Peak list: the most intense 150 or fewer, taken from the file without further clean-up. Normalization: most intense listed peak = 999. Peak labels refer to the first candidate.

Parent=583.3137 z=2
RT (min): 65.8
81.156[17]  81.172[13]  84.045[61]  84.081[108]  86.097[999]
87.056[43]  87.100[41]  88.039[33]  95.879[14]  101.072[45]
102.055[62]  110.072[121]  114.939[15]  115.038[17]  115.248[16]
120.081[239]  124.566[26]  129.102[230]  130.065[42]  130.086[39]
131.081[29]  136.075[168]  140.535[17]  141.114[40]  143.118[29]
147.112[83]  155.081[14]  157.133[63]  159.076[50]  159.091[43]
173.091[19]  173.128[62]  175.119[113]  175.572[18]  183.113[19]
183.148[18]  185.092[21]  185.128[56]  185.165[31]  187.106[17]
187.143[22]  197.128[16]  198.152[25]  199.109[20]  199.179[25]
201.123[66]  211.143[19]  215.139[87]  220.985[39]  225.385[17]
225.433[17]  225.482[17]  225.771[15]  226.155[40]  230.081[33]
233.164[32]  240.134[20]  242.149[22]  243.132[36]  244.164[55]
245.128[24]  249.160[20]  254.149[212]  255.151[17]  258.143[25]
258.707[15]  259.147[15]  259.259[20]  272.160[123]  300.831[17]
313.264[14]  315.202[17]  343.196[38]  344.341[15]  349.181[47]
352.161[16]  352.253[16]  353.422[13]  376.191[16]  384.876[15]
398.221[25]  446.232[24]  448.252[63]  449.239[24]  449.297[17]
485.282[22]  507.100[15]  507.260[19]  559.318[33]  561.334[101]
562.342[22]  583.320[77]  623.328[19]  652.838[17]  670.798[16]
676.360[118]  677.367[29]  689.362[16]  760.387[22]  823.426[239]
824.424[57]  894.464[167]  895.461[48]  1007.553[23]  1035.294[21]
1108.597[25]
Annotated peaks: 175.119 = y1 +R, 349.181 = y3 +SS, 448.252 = y4 +V, 561.334 = y5 +L, 676.360 = y6 +D, 823.426 = y7 +F, 894.464 = y8 +A, 1007.553 = y9 +L, 159.076 = b2 +AS, 272.160 = b3 +L, 343.196 = b4 +A, 245.128 = y2-NH3, 254.149 = b3-H2O, 131.081 = a2, 244.164 = a3, 315.202 = a4, 157.133 = LA-CO internal, 173.128 = SL-CO internal, 183.113 = SL-H2O internal, 185.128 = LA internal, 187.106 = VS internal, 201.123 = SL internal, 86.097 = imm L/I, 88.039 = imm D, 120.081 = imm F, 87.100 = imm L/I isotope, 255.151 = b3-H2O isotope, 562.342 = y5 isotope, 677.367 = y6 isotope, 824.424 = y7 isotope, 895.461 = y8 isotope
Likeliest peptide: ASLAFDLVSSR (very strong, 99%)
Calculated mass: 1164.6139 Da
Precursor mass error: -0.9 ppm
Explained intensity: 56%
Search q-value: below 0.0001
Species: Homo sapiens
Neutral mass: 1164.613 Da

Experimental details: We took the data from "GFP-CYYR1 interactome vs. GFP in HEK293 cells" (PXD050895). Taxon: Homo sapiens. Sample conditions: strain: HEK293; material: cell lysate; extract: GFP-Trap affinity pull-down. The protease used was trypsin. Which instrument and fragmentation? Q Exactive HF-X and HCD.